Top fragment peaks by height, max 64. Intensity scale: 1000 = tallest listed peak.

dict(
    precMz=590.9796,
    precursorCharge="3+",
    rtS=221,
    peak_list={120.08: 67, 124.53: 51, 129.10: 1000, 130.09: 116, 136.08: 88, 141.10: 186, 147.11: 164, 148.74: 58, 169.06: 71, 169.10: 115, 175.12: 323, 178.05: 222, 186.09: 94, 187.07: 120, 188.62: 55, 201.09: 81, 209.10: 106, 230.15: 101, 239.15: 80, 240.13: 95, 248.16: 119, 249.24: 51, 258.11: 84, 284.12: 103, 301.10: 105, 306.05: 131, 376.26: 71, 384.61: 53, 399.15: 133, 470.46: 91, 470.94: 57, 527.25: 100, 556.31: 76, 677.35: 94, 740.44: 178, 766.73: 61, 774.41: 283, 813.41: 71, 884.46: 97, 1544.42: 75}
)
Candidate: KQVAEAGEALPADDKTK
P(correct): 99%
Calculated monoisotopic mass: 1769.9159 Da; Precursor mass error: +0.6 ppm; Intensity explained: 55%; Cleavages seen: 8 of 16; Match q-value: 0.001; Residues the ladder does not order: K1-E5, A6-E8, A12-D14
Assignments:
* 129.10 = y(1)-H2O
* 774.41 = y(7)
* 147.11 = y(1)
* 399.15 = internal PADD
* 248.16 = y(2)
* 130.09 = y(1)-NH3
* 284.12 = internal PAD
* 230.15 = y(2)-H2O
* 527.25 = internal PADDK
* 884.46 = b(9)
* 240.13 = b(2)-NH3
* 677.35 = y(6)
* 258.11 = internal EAG
* 239.15 = b(2)-H2O
* 556.31 = b(5)
* 813.41 = b(8)
* 376.26 = y(3)
* 120.08 = b(2)-H2O++

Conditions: Organisms in this study: Aeromonas bestiarum and Aeromonas rivuli. Recorded for this sample: strain: DSM 13956; material: culture supernatant (secretome); medium: M9 minimal medium with amorphous chitin 0.5 g/L. Proteins were proteolysed with trypsin. Precursors were fragmented using HCD; instrument: Q Exactive HF.